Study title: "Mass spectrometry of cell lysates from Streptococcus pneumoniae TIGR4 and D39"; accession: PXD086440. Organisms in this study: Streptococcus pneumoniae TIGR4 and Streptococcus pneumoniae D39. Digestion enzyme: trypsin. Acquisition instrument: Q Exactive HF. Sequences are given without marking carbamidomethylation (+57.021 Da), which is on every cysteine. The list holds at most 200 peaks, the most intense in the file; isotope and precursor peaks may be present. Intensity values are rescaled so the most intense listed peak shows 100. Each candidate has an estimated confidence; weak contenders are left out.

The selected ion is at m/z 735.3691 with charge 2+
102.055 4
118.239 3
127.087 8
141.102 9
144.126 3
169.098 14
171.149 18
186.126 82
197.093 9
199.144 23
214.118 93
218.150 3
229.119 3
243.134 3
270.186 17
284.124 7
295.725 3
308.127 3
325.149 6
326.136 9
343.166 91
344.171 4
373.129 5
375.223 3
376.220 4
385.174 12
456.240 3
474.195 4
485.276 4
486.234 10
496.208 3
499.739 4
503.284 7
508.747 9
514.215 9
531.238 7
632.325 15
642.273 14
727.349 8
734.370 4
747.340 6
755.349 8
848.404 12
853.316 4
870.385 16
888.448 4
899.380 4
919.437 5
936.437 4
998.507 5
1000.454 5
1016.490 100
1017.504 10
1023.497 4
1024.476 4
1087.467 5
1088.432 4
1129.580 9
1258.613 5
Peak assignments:
- y2 +AK, 218.150
- y4 +SA, 376.220
- y7 +M[+15.9949]GF, 727.349
- y9 +GD, 899.380
- y10 +T, 1000.454
- y11 +S, 1087.467
- b2 +VV, 199.144
- b3 +A, 270.186
- y10-CH4SO, 936.437
- a2, 171.149
Peptide call: VVALSTGDM[+15.9949]GFSAAK
Confidence: very likely
Formula: C63H104N16O22S; Precursor mass error: +0.3 ppm; Intensity explained: 12%; Cleavages seen: 8 of 14; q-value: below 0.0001; Protein: Serine--tRNA ligase (serS, Q97SG0); Residues: 318-332; Taxon: Streptococcus pneumoniae; Measured neutral mass: 1468.724 Da; Stretches of unproven order: G7-D8, M9-F11, S12-A13, A14-K15
Probably mixed in: NVEIPATDEQLDK, 2+, precursor 736.37. Ions: b2 214.118, y3 375.223, y4 503.284, y5 632.325, y7 848.404, y8 919.437, y9 1016.490, y10 1129.580, y11 1258.613